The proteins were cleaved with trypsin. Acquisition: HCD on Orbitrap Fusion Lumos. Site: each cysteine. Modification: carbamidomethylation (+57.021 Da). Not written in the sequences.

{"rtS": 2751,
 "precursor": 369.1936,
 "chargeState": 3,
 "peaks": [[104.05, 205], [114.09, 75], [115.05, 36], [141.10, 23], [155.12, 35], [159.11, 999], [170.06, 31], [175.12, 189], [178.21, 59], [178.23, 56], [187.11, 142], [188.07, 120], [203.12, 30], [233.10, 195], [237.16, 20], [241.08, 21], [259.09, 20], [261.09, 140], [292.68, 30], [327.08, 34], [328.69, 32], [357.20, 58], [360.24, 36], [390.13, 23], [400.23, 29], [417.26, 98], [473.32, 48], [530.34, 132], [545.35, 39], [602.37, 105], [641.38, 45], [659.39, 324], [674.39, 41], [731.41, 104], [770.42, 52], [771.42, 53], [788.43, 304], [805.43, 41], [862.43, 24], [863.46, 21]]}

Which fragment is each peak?
y1 = 175.12, y2 = 417.26, y3 = 530.34, y4 = 659.39, y5 = 788.43, b2 = 187.11, y2-NH3 = 400.23, y4-H2O = 641.38, y5-H2O = 770.42, a2 = 159.11, ME-CO internal = 233.10, EE-H2O internal = 241.08, EE internal = 259.09, ME internal = 261.09, M immonium = 104.05

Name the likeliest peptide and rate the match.
SVMEELK[GG]R, 0.99

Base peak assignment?
m/z 159.11, ion a2, the first 2 residues (SV), charge 1+, minus CO.